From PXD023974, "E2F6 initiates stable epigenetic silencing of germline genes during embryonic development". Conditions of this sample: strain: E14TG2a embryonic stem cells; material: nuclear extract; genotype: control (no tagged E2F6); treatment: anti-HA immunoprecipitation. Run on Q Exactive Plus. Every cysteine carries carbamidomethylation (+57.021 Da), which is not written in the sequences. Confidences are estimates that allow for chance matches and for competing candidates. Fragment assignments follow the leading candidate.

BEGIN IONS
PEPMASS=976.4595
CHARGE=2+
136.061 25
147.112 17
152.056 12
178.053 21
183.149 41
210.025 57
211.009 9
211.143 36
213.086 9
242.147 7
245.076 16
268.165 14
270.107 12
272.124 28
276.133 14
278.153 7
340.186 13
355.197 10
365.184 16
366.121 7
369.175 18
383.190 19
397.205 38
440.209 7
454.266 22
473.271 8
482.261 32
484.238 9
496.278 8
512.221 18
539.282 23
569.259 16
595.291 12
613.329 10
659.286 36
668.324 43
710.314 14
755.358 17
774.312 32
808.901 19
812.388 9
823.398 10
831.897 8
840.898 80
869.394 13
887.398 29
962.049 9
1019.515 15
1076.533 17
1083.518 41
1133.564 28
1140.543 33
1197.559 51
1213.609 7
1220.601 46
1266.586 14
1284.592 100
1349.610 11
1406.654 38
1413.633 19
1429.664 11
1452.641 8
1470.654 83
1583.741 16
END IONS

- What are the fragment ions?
  1284.59 is y12 | 1470.65 is y14 | 840.90 is y16++ | 1197.56 is y11 | 1220.60 is y12-CH4SO | 668.32 is b7 | 1083.52 is y9 | 183.15 is internal-PL-CO | 1406.65 is y14-CH4SO | 397.21 is internal-PLGE | 211.14 is internal-PL | 659.29 is y5 | 1140.54 is y10 | 482.26 is b5 | 774.31 is y6 | 887.40 is y7 | 272.12 is b3 | 1133.56 is y11-CH4SO | 539.28 is b6 | 454.27 is a5 | 383.19 is internal-GDPL | 808.90 is y16-CH4SO++ | 1413.63 is y13 | 369.18 is b4 | 512.22 is y4 | 147.11 is y1 | 755.36 is b8 | 1076.53 is y10-CH4SO | 1583.74 is y15 | 365.18 is y3 | 1019.52 is y9-CH4SO | 1266.59 is y12-H2O | 710.31 is y6-CH4SO | 268.17 is internal-PLG | 869.39 is b10 | 595.29 is y5-CH4SO | 270.11 is internal-GDP | 823.40 is y7-CH4SO | 484.24 is internal-PLGES | 213.09 is internal-DP | 1452.64 is y14-H2O | 831.90 is y16-H2O++ | 278.15 is y2

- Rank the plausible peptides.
  VGDPLGESGGPVLDFM(+15.99)SMK (prob. 0.98)

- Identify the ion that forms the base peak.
  m/z 1284.592 corresponds to y12, i.e. the last 12 residues (SGGPVLDFMSMK), charge 1+.

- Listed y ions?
  y1, y2, y3, y4, y5, y6, y7, y9, y10, y11, y12, y13, y14, y15 and y16.

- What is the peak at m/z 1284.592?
  The signal at m/z 1284.592 corresponds to y12, namely the last 12 residues (SGGPVLDFMSMK), charge 1+.